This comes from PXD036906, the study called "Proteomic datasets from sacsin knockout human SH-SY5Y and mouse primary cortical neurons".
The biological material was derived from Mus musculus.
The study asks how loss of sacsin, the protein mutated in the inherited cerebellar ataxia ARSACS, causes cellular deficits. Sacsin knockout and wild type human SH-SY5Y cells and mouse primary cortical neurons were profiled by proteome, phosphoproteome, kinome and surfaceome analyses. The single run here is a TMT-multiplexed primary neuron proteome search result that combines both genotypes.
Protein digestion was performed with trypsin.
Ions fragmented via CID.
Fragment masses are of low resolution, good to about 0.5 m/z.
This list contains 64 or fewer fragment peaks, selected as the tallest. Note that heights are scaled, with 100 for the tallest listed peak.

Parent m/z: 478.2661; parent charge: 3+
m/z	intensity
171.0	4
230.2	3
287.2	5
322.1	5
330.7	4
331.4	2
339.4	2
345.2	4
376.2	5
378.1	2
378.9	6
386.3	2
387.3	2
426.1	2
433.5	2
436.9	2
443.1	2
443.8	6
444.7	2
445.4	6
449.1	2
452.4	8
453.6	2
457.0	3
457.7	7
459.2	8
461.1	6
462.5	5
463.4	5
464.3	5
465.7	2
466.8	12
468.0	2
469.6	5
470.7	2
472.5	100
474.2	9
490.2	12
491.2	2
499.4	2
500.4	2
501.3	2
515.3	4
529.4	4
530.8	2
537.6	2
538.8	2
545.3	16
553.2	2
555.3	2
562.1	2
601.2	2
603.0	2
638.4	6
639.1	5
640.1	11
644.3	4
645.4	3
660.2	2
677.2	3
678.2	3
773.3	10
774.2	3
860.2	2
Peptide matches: {"[+229.1629]-DVVDDVSVSLR": "possible", "[+229.1629]-DLGEEHFK[+229.1629]": "unlikely"}
Fragment ions under the best match:
y6^2	330.7
b1	345.2
precursor-H2O^3	472.5
y4	474.2
a3	515.3
y10^2	545.3
b4-H2O	640.1
b5	773.3
b5+i	774.2